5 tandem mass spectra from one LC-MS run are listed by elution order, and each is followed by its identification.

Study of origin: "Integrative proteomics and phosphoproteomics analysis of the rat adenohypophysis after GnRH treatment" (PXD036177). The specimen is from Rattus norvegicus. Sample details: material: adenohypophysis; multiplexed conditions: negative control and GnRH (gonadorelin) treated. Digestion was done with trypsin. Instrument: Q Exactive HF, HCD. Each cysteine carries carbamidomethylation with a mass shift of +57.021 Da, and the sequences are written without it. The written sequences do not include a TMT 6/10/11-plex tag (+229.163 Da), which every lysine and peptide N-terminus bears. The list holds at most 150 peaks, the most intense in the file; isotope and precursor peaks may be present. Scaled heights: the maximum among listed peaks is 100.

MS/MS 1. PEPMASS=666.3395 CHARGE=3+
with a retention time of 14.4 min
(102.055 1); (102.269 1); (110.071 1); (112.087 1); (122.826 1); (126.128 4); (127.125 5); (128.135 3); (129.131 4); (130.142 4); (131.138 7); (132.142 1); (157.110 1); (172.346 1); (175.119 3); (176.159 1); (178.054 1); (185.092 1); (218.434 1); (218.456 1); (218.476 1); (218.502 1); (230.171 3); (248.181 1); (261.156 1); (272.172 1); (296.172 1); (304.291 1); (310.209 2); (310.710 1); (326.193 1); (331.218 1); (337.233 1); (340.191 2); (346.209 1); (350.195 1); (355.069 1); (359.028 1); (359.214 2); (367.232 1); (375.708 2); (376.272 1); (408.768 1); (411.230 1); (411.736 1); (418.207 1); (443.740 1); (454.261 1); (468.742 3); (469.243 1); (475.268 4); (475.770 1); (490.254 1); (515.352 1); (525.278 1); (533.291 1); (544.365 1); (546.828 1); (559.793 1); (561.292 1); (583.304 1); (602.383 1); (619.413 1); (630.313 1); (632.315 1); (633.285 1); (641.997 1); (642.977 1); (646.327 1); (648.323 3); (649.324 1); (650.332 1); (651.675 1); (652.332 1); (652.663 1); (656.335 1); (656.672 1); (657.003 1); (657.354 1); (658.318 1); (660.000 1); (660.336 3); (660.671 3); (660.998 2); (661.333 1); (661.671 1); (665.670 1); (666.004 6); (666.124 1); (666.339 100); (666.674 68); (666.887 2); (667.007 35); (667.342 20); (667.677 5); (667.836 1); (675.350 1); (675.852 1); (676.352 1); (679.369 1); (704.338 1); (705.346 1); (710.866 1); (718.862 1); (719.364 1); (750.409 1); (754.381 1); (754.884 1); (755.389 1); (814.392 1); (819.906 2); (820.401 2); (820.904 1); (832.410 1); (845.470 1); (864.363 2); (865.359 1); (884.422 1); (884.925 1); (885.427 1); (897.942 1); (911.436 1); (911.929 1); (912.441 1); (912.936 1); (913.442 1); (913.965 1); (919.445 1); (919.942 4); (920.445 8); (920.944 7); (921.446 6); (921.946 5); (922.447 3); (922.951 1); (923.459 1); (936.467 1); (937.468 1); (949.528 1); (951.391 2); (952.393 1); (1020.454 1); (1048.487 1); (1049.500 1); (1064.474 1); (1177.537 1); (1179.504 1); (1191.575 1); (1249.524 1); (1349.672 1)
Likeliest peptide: EMASPSSESNESKR - secure, 99%
Calculated monoisotopic mass: 1995.9937 Da
Error: +1.5 ppm
Cleavages seen: 9 of 13
Marked peaks: 175.119 -> y1; 619.413 -> y3; 310.209 -> y3++; 949.528 -> y6; 475.268 -> y6++; 583.304 -> y8++; 675.350 -> y10++; 718.862 -> y11++; 754.381 -> y12++; 819.906 -> y13++; 359.214 -> b1; 490.254 -> b2; 561.292 -> b3; 648.323 -> b4; 832.410 -> b6; 919.445 -> b7; 1048.487 -> b8; 157.110 -> y1-H2O; 515.352 -> y2-NH3; 602.383 -> y3-NH3; 845.470 -> y5-NH3; 630.313 -> b4-H2O; 814.392 -> b6-H2O; 331.218 -> a1; 533.291 -> a3; 660.336 -> p-H2O+++; 666.339 -> p+++; 102.055 -> imm E; 112.087 -> imm R-NH3; 230.171 -> whole tag; 126.128 -> reporter ion; 127.125 -> reporter ion; 128.135 -> reporter ion; 129.131 -> reporter ion; 130.142 -> reporter ion; 131.138 -> reporter ion; 132.142 -> reporter ion iso1; 310.710 -> y3++ iso1; 475.770 -> y6++ iso1; 649.324 -> b4 iso1; 650.332 -> b4 iso2; 660.671 -> p-H2O+++ iso1; 666.674 -> p+++ iso1; 667.007 -> p+++ iso2; 667.342 -> p+++ iso3; 675.852 -> y10++ iso1; 676.352 -> y10++ iso2; 719.364 -> y11++ iso1; 754.884 -> y12++ iso1; 755.389 -> y12++ iso2; 820.401 -> y13++ iso1; 820.904 -> y13++ iso2
Likely co-fragmented peptide: HSPQAADLSCASQNER/3 at m/z 667.32, with 418.207 -> y3; 454.261 -> b2; 679.369 -> b4; 704.338 -> y6; 750.409 -> b5; 864.363 -> y7; 951.391 -> y8; 1064.474 -> y9; 1179.504 -> y10

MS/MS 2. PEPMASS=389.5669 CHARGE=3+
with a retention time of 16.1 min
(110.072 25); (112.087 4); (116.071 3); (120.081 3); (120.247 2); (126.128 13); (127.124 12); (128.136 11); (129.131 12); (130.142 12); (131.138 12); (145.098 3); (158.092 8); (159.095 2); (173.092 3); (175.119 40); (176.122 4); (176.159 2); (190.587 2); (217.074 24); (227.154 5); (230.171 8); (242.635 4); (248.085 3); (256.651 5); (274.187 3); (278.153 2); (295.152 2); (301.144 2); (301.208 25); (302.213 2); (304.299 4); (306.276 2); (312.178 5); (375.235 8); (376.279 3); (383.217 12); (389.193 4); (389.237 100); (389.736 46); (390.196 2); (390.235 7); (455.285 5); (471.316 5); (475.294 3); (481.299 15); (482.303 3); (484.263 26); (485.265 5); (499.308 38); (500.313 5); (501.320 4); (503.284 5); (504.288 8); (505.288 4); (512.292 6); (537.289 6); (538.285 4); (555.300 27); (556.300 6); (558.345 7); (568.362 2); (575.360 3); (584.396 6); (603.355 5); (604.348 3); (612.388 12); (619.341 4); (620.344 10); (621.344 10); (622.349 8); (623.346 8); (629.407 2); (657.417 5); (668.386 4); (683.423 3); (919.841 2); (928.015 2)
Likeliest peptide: APTLATAHR - secure, 99%
Calculated monoisotopic mass: 1165.6770 Da
Error: +1.6 ppm
Cleavages seen: 7 of 8
Marked peaks: 175.119 -> y1; 312.178 -> y2; 383.217 -> y3; 484.263 -> y4; 242.635 -> y4++; 555.300 -> y5; 278.153 -> y5++; 668.386 -> y6; 301.208 -> b1; 499.308 -> b3; 612.388 -> b4; 683.423 -> b5; 158.092 -> y1-NH3; 295.152 -> y2-NH3; 537.289 -> y5-H2O; 481.299 -> b3-H2O; 471.316 -> a3; 584.396 -> a4; 145.098 -> internal-AT-CO; 173.092 -> internal-AT; 110.072 -> imm H; 112.087 -> imm R-NH3; 230.171 -> whole tag; 126.128 -> reporter ion; 127.124 -> reporter ion; 128.136 -> reporter ion; 129.131 -> reporter ion; 130.142 -> reporter ion; 131.138 -> reporter ion; 159.095 -> y1-NH3 iso1; 176.122 -> y1 iso1; 302.213 -> b1 iso1; 482.303 -> b3-H2O iso1; 485.265 -> y4 iso1; 500.313 -> b3 iso1; 556.300 -> y5 iso1
Likely co-fragmented peptide: AISGVHTVR/3 at m/z 390.24, with 274.187 -> y2; 375.235 -> y3; 501.320 -> b3; 512.292 -> y4; 558.345 -> b4; 657.417 -> b5

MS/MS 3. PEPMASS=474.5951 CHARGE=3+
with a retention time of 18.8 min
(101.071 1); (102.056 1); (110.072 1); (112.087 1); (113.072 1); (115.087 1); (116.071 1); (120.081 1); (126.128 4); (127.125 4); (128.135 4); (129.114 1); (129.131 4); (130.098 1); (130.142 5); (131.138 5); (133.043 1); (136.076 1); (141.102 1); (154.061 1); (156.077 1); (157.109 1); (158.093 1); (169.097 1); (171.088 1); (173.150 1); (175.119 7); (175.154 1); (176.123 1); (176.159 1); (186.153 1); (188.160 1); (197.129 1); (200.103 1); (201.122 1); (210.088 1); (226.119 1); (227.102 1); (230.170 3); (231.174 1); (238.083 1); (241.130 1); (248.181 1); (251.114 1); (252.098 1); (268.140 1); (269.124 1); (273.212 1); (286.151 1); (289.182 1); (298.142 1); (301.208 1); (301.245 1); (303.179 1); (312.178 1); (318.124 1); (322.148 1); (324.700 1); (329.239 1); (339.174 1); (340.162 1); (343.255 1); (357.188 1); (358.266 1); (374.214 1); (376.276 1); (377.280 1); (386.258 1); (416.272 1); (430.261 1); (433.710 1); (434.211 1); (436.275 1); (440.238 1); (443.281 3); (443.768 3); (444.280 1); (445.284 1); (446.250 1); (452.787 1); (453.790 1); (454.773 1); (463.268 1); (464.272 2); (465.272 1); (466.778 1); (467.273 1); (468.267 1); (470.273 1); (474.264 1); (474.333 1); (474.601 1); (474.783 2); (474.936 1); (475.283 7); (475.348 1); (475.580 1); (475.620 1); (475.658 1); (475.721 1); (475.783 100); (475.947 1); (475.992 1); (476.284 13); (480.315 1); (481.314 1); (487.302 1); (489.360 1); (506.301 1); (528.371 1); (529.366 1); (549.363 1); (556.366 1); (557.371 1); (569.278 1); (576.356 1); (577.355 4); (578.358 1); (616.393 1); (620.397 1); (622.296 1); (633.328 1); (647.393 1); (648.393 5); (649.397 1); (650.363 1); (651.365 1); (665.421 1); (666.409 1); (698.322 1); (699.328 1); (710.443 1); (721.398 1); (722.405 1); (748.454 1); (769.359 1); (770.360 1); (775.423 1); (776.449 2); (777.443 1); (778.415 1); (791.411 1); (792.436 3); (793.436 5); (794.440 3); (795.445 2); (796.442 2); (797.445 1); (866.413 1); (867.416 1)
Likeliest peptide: GVGIPAEEQHR - secure, 98%
Calculated monoisotopic mass: 1420.7626 Da
Error: +0.6 ppm
Cleavages seen: 9 of 10
Marked peaks: 175.119 -> y1; 312.178 -> y2; 440.238 -> y3; 569.278 -> y4; 698.322 -> y5; 769.359 -> y6; 866.413 -> y7; 433.710 -> y7++; 386.258 -> b2; 443.281 -> b3; 556.366 -> b4; 157.109 -> y1-H2O; 158.093 -> y1-NH3; 358.266 -> a2; 528.371 -> a4; 298.142 -> internal-PAE; 101.071 -> imm Q; 102.056 -> imm E; 110.072 -> imm H; 112.087 -> imm R-NH3; 129.114 -> imm R; 230.170 -> whole tag; 126.128 -> reporter ion; 127.125 -> reporter ion; 128.135 -> reporter ion; 129.131 -> reporter ion; 130.142 -> reporter ion; 131.138 -> reporter ion; 176.123 -> y1 iso1; 231.174 -> whole tag iso1; 434.211 -> y7++ iso1; 557.371 -> b4 iso1; 699.328 -> y5 iso1; 770.360 -> y6 iso1; 867.416 -> y7 iso1

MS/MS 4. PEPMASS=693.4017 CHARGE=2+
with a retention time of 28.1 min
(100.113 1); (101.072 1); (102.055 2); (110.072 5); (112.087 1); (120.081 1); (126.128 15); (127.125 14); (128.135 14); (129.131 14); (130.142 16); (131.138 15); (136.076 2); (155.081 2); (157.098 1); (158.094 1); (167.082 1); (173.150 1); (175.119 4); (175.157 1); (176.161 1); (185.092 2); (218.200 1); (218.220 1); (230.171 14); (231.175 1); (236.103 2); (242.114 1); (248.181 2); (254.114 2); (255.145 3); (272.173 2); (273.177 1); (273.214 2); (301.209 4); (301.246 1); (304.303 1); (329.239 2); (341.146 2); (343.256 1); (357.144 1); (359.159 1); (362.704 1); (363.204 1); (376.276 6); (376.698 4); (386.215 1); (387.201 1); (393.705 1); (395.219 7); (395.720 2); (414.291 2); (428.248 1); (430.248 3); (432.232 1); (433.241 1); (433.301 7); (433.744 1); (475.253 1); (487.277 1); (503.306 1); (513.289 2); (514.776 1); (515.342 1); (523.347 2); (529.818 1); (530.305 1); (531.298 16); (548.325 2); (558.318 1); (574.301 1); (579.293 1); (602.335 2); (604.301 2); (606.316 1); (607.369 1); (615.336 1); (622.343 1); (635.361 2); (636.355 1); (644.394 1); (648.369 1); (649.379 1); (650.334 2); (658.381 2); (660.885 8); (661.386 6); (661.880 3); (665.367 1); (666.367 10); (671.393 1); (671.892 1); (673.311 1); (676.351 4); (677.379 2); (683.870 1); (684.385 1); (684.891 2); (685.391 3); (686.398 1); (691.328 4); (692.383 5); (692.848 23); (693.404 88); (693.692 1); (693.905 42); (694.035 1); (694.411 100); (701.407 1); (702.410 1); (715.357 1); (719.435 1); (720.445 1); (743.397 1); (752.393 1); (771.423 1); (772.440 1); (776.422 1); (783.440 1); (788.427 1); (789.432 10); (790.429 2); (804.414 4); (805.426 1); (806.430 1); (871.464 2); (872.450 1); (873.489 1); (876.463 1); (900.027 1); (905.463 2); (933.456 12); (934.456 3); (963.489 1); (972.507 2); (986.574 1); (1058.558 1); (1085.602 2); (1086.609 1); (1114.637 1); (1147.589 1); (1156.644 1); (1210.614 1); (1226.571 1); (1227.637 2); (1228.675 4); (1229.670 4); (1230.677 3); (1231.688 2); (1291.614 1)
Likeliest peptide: ALTGEATLQPR - probable, 90%
Calculated monoisotopic mass: 1384.7877 Da
Error: +0.8 ppm
Cleavages seen: 9 of 10
Marked peaks: 175.119 -> y1; 272.173 -> y2; 685.391 -> y6; 871.464 -> y8; 972.507 -> y9; 1085.602 -> y10; 301.209 -> b1; 414.291 -> b2; 515.342 -> b3; 701.407 -> b5; 772.440 -> b6; 873.489 -> b7; 986.574 -> b8; 1114.637 -> b9; 158.094 -> y1-NH3; 255.145 -> y2-NH3; 273.214 -> a1; 684.385 -> p-H2O++; 684.891 -> p-NH3++; 693.404 -> p++; 101.072 -> imm Q; 102.055 -> imm E; 112.087 -> imm R-NH3; 230.171 -> whole tag; 126.128 -> reporter ion; 127.125 -> reporter ion; 128.135 -> reporter ion; 129.131 -> reporter ion; 130.142 -> reporter ion; 131.138 -> reporter ion; 231.175 -> whole tag iso1; 686.398 -> y6 iso1; 693.905 -> p++ iso1; 702.410 -> b5 iso1; 1086.609 -> y10 iso1

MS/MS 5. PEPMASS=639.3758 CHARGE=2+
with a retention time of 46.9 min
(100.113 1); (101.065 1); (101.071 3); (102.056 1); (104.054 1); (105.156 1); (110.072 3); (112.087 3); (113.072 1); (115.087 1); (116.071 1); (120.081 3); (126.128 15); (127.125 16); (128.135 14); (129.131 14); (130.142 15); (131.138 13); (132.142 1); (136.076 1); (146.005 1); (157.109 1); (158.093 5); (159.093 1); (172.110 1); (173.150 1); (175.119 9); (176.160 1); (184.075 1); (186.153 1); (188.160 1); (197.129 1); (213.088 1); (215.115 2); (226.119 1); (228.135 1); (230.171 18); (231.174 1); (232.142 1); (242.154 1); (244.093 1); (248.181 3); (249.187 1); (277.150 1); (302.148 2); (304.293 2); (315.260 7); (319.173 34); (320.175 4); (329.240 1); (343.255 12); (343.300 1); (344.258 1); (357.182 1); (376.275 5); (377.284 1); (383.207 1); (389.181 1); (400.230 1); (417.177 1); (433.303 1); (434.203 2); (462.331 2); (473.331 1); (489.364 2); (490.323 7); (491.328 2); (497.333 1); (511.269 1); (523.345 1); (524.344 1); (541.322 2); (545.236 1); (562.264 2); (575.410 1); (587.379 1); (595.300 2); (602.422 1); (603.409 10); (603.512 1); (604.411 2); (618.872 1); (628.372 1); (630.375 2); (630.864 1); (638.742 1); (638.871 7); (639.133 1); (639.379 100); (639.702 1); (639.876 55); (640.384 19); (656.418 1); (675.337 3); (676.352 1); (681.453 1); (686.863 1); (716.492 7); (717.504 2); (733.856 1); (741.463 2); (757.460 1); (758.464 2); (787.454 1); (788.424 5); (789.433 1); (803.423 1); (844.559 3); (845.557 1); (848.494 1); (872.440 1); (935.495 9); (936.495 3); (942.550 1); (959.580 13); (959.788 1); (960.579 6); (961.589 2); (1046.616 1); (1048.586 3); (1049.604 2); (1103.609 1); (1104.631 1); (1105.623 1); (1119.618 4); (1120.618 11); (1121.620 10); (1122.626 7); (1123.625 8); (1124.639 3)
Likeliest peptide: LFLLQDSGR - secure, 99%
Calculated monoisotopic mass: 1276.7342 Da
Error: +2.2 ppm
Cleavages seen: 8 of 8
Marked peaks: 175.119 -> y1; 232.142 -> y2; 319.173 -> y3; 434.203 -> y4; 562.264 -> y5; 675.337 -> y6; 788.424 -> y7; 935.495 -> y8; 343.255 -> b1; 490.323 -> b2; 603.409 -> b3; 716.492 -> b4; 844.559 -> b5; 959.580 -> b6; 1046.616 -> b7; 157.109 -> y1-H2O; 158.093 -> y1-NH3; 215.115 -> y2-NH3; 302.148 -> y3-NH3; 417.177 -> y4-NH3; 545.236 -> y5-NH3; 942.550 -> b6-NH3; 315.260 -> a1; 462.331 -> a2; 575.410 -> a3; 630.375 -> p-H2O++; 630.864 -> p-NH3++; 639.379 -> p++; 244.093 -> internal-QD; 101.071 -> imm Q; 112.087 -> imm R-NH3; 120.081 -> imm F; 230.171 -> whole tag; 126.128 -> reporter ion; 127.125 -> reporter ion; 128.135 -> reporter ion; 129.131 -> reporter ion; 130.142 -> reporter ion; 131.138 -> reporter ion; 132.142 -> reporter ion iso1; 231.174 -> whole tag iso1; 320.175 -> y3 iso1; 344.258 -> b1 iso1; 491.328 -> b2 iso1; 604.411 -> b3 iso1; 639.876 -> p++ iso1; 640.384 -> p++ iso2; 789.433 -> y7 iso1; 845.557 -> b5 iso1; 936.495 -> y8 iso1; 960.579 -> b6 iso1; 961.589 -> b6 iso2